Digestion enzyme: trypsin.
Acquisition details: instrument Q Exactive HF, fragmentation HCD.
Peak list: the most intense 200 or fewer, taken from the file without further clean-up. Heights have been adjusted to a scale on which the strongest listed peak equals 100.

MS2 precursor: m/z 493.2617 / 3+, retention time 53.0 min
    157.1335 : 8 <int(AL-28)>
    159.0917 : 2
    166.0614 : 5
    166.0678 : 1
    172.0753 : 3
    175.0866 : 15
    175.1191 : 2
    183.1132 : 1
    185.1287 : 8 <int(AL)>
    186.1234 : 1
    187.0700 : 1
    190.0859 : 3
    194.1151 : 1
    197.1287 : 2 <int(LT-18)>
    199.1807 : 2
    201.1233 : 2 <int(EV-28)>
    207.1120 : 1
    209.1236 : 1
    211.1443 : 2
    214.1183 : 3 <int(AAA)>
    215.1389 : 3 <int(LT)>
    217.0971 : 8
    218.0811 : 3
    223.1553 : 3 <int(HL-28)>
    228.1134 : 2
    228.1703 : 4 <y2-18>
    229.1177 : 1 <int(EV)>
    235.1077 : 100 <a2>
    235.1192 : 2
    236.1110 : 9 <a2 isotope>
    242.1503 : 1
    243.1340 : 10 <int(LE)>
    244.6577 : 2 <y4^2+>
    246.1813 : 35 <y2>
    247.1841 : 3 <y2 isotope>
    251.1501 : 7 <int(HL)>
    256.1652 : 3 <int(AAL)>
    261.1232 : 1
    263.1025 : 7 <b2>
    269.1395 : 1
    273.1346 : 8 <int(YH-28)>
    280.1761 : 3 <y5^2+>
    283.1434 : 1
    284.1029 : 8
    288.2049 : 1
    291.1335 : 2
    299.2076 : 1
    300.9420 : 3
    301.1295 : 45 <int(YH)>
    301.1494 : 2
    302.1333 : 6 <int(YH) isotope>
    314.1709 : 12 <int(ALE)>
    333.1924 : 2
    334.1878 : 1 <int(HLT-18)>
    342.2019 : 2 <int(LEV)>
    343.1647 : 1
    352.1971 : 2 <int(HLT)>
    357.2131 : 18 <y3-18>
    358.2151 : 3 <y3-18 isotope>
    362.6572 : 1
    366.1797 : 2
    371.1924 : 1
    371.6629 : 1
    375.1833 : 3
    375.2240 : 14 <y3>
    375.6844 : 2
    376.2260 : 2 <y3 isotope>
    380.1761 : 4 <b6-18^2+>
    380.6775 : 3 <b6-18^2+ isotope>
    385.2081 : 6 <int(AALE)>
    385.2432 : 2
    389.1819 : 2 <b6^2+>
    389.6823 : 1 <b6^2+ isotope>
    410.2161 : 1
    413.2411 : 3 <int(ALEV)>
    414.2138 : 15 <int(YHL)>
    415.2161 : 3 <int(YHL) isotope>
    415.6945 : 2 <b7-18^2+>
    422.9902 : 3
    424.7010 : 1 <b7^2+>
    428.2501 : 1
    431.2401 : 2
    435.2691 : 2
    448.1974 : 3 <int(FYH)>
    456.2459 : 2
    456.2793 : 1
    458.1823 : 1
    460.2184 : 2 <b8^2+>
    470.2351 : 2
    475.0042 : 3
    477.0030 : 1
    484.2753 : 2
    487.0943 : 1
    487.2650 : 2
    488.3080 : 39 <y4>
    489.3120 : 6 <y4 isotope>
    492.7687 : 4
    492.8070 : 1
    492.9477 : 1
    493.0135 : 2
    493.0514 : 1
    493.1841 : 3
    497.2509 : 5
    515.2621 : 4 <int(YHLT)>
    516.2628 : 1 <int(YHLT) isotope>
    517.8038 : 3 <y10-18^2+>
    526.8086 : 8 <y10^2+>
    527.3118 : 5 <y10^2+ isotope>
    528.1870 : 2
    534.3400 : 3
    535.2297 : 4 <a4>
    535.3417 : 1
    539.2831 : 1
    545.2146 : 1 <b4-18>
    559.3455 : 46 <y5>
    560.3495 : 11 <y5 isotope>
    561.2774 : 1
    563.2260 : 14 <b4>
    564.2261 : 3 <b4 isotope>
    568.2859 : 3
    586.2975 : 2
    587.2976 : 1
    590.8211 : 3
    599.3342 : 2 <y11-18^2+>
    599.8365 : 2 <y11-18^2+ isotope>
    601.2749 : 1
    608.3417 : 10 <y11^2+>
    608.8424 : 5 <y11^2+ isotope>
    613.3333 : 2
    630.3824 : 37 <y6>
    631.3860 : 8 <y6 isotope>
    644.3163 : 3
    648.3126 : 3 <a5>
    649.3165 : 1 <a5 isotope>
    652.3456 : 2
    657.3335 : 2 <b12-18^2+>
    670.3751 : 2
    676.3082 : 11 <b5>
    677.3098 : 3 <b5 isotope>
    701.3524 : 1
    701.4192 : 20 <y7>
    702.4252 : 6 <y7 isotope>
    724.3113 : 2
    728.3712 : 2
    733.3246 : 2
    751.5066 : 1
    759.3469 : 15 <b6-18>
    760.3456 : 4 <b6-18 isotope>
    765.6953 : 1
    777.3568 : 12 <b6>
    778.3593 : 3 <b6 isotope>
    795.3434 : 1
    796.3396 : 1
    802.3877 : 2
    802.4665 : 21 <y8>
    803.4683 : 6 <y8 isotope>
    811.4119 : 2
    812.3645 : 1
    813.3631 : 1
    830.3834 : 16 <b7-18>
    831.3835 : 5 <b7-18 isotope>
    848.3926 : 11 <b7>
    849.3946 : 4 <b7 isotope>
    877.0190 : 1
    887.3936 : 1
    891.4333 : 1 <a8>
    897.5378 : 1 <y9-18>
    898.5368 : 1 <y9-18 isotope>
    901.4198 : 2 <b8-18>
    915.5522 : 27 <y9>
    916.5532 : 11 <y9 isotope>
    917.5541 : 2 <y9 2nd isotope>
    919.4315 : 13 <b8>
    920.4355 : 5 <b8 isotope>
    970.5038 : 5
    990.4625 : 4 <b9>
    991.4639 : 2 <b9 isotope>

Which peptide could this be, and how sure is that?
DFYHLTAAALEVK - 99%